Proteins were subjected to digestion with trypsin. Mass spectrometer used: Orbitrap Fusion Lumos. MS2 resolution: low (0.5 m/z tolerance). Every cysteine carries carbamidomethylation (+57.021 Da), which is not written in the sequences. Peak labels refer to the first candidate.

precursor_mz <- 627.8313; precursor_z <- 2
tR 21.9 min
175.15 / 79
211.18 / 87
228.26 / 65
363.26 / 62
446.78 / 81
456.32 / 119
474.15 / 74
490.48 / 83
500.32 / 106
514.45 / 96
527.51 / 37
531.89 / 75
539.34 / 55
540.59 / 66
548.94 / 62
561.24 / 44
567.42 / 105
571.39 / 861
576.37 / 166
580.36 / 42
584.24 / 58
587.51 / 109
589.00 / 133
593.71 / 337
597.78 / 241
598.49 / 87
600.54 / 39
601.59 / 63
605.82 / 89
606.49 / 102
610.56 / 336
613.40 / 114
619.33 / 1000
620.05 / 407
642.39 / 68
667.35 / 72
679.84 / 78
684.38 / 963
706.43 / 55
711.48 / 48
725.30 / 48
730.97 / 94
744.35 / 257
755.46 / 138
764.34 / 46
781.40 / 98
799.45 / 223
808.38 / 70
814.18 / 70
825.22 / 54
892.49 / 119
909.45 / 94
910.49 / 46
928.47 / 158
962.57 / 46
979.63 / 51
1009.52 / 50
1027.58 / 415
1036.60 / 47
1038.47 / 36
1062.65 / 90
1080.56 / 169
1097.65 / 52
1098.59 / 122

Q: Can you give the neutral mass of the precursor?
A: (m/z − 1.00728) × 2 = 1253.648 Da.

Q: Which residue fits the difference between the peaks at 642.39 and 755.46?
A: Taking the difference yields 113.07, in agreement with leucine or isoleucine (L/I), residue mass 113.08.

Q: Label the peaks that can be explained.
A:
684.38: y6
571.39: b5
1027.58: y9
799.45: y7
1080.56: b10
928.47: y8
755.46: b7
892.49: b8
456.32: b4
613.40: y5
500.32: y4
781.40: y7-H2O
514.45: y9(2+)
1062.65: b10-H2O
211.18: b2-NH3
490.48: b9(2+)
446.78: b8(2+)
175.15: y1
667.35: y6-NH3
642.39: b6
228.26: b2
363.26: y3
979.63: b9
1009.52: y9-H2O
962.57: b9-NH3

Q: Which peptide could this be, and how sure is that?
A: ARVEDALHSTR, confident

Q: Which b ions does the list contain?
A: b2, b4, b5, b6, b7, b8, b9 and b10.

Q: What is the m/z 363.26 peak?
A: The peak at m/z 363.26 belongs to y3, i.e. the last 3 residues (STR), charge 1+.